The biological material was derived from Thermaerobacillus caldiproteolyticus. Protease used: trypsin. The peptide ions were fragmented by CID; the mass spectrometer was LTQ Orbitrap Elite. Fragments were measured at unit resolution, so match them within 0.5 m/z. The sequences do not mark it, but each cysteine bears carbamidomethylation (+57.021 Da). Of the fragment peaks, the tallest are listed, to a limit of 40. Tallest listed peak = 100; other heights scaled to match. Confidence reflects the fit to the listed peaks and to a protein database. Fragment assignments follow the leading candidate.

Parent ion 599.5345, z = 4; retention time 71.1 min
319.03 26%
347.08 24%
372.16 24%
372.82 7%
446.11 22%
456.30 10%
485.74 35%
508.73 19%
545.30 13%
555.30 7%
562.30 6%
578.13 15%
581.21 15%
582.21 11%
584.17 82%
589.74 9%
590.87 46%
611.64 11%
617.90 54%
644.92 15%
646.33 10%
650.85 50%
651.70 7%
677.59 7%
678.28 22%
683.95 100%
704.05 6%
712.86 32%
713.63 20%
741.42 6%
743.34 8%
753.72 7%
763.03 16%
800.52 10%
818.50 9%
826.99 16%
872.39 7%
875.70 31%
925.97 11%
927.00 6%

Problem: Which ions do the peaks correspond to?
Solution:
562.30 → y9²⁺
712.86 → y12²⁺
508.73 → y13³⁺
650.85 → y17³⁺
683.95 → y18³⁺
347.08 → b2
446.11 → b3
872.39 → b7
704.05 → y12-H2O²⁺
319.03 → a2
372.16 → y6²⁺ or b6²⁺
545.30 → y4 or b4
584.17 → y15³⁺ or b15³⁺
617.90 → y16³⁺ or b16³⁺
646.33 → y5 or b5
743.34 → y6 or b6
826.99 → y14²⁺ or b14²⁺
875.70 → y15²⁺ or b15²⁺
925.97 → y16²⁺ or b16²⁺

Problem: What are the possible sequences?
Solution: CWVVTPEVGEDKDHPTLCPR [0.99]

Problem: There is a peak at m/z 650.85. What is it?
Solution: You are looking at y17³⁺ at m/z 650.85, which corresponds to the last 17 residues (VTPEVGEDKDHPTLCPR), charge 3+.